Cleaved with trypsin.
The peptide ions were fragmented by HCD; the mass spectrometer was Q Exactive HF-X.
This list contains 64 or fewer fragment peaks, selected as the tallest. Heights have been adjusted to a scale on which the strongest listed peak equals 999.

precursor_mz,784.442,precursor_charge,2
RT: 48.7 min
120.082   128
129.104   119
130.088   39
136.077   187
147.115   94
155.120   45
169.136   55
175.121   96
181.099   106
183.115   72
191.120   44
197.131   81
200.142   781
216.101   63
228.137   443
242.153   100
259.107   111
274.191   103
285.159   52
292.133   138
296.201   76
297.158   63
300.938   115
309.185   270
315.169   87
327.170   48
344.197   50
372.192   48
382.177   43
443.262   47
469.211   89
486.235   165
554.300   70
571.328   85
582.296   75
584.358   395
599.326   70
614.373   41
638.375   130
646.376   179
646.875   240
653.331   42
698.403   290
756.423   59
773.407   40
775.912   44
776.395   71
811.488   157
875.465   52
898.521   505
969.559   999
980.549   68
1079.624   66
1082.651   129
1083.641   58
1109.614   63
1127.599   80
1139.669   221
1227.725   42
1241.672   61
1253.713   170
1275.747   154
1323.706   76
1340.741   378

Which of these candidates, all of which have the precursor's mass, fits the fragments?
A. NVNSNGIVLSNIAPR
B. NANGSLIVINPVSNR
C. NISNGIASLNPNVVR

Answer: C (NISNGIASLNPNVVR).

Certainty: 99%
Fragment assignments: 969.56 y9; 200.14 a2; 898.52 y8; 228.14 b2; 584.36 y5; 1340.74 y13; 698.40 y6; 1139.67 y11; 1253.71 y12; 486.24 b5; 811.49 y7; 1082.65 y10; 259.11 internal SNG; 274.19 y2; 242.15 internal GIA; 175.12 y1; 469.21 b5-NH3; 315.17 b3; 571.33 a6; 1323.71 y13-NH3; 582.30 b6-NH3; 599.33 b6; 297.16 b3-H2O; 285.16 internal NGI; 372.19 internal ISNG; 653.33 b7-NH3